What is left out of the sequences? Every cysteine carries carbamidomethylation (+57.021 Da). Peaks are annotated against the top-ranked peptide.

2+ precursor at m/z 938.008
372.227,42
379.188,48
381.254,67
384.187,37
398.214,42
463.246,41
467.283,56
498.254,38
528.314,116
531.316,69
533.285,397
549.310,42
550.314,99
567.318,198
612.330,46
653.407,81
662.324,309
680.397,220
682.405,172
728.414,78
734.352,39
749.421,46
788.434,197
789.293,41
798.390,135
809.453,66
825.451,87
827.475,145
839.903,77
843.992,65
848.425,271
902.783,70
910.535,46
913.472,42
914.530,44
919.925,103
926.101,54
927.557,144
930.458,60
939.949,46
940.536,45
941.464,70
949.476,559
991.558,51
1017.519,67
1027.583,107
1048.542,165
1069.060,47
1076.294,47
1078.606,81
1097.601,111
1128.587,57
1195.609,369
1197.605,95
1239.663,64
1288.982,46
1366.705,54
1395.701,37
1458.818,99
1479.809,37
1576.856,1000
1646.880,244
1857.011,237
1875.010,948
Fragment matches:
| m/z | ion |
|---|---|
| 1875.010 | p |
| 949.476 | y9 |
| 533.285 | y5 |
| 1195.609 | y11 |
| 662.324 | y6 |
| 848.425 | y8 |
| 1646.880 | y16 |
| 680.397 | b7 |
| 567.318 | b6 |
| 788.434 | y15 2+ |
| 1048.542 | y10 |
| 827.475 | b8 |
| 528.314 | internal PLGIF |
| 1027.583 | b10 |
| 809.453 | b8-H2O |
| 549.310 | b6-H2O |
Potential peptides: {"EVAPLGIFVTSVEPGGFR": "confident"}
Theoretical neutral mass: 1873.9938 Da | Bonds covered: 9 of 17 | Neutral mass: 1874.001 Da

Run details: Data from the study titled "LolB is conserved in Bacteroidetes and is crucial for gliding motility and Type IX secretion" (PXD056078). The analysed material came from Flavobacterium johnsoniae. The proteins had been digested by trypsin. The spectra were recorded on timsTOF Pro.